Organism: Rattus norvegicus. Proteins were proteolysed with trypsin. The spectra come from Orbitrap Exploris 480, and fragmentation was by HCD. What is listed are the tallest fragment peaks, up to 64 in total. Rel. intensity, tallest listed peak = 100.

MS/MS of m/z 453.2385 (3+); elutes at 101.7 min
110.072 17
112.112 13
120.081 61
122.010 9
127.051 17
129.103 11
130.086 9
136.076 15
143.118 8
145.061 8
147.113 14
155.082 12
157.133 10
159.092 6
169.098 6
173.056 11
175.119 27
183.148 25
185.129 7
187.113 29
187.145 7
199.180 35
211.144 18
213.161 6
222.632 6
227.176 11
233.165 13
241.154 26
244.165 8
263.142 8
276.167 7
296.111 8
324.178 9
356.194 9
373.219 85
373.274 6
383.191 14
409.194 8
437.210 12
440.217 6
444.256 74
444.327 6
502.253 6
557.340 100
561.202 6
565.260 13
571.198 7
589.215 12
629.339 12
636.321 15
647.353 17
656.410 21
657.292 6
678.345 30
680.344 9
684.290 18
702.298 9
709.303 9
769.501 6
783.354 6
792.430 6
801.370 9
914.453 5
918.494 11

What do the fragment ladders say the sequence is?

The neutral mass is 1356.694 Da for the 3+ precursor at m/z 453.2385.

Series: y; read from: C-terminus; start: water plus a proton (19.018):
y1 175.119: +156.101 = R
y2 276.167: +101.048 = T
y3 373.219: +97.052 = P
y4 444.256: +71.037 = A
y5 557.340: +113.084 = L/I
y6 656.410: +99.070 = V
y7 769.501: +113.091 = L/I
y8 918.494: +148.993 = C(+45.99)
MH+ - last y ion: 439.21 = a gap of unknown composition

b ladder as read from the N-terminus, with a proton (1.007) as the base:
b2 173.056: +172.049 = tentatively D + G, order unknown
b ion 440.217: +267.161 = a gap of unknown composition
b ion 589.215: +148.998 = C(+45.99)
b ion 702.298: +113.083 = L/I
b ion 801.370: +99.072 = V
b ion 914.453: +113.083 = L/I

That gives [gap 172.049][gap 267.161]C(mmts)LVLAPTR; these steps do not settle the rest. Mass does not tell L from I, so L stands for either.

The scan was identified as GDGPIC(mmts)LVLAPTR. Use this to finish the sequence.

GD weighs 172.048, for the gap of 172.049.
GPI weighs 267.158, for the gap of 267.161.
Peptide mass: 1356.689 Da (calculated).

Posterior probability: 0.99
Peak labels: {"y1": 175.119, "y2": 276.167, "y3": 373.219, "y3++": 187.113, "y4": 444.256, "y4++": 222.632, "y5": 557.340, "y6": 656.410, "y7": 769.501, "y8": 918.494, "b2": 173.056, "b5": 440.217, "b6": 589.215, "b7": 702.298, "b8": 801.370, "b9": 914.453, "y3-NH3": 356.194, "b6-H2O": 571.198, "b7-H2O": 684.290, "b8-H2O": 783.354, "a2": 145.061, "int GP": 155.082, "int LA-CO": 157.133, "int AP": 169.098, "int PI-CO": 183.148, "int LA": 185.129, "int PI": 211.144, "int LV": 213.161, "int DGPI": 383.191}